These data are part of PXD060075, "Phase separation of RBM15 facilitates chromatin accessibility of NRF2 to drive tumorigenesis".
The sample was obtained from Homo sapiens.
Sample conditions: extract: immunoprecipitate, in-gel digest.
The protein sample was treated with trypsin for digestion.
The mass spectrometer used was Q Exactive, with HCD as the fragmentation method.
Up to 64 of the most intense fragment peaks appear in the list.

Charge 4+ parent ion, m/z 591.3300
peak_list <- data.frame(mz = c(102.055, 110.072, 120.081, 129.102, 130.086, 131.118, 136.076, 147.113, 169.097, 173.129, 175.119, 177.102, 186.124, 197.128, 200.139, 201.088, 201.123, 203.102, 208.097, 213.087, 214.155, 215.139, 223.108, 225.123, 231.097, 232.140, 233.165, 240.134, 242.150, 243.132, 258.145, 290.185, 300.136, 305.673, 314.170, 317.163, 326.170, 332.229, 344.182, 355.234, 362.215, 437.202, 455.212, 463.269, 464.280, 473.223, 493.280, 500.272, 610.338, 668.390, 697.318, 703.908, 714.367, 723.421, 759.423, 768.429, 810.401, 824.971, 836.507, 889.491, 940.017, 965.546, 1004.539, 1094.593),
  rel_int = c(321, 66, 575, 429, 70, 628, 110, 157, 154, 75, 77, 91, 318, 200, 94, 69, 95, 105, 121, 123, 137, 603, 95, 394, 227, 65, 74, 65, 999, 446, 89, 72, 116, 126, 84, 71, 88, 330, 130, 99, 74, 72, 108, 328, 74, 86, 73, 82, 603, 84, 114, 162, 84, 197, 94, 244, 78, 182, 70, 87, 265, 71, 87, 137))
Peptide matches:
1. LQLETEIEALKEELLFMK[Carbamidomethyl]K | 90%
Chemical formula: C107H180N24O33S
Backbone bonds with an ion: 16 of 18
From protein: Keratin, type I cytoskeletal 18 (KRT18, P05783)
Species: Homo sapiens
Residues the ladder does not order: L1-Q2, L10-K11
Annotation:
102.06 imm E
120.08 imm F
129.10 y1-H2O
130.09 y1-NH3
147.11 y1
201.09 internal-EA
203.10 internal-ET-CO
213.09 internal-ET-H2O
214.16 a2
215.14 internal-LE-CO
225.12 b2-NH3
231.10 internal-ET
232.14 y3++
240.13 internal-KE-H2O
242.15 b2
243.13 internal-LE
258.15 internal-KE
305.67 y4++
314.17 internal-IEA
317.16 internal-MK[Carbamidomethyl]
326.17 internal-LET-H2O
332.23 y2
344.18 internal-LET
355.23 b3
362.22 y5++
463.27 y3
473.22 internal-LETE
500.27 internal-LKEE
610.34 y4
668.39 y10++
703.91 y11++
714.37 b6
723.42 y5
759.42 y12-H2O++
768.43 y12++
824.97 y13++
836.51 y6
889.49 y14++
940.02 y15++
965.55 y7
1004.54 y16++
1094.59 y8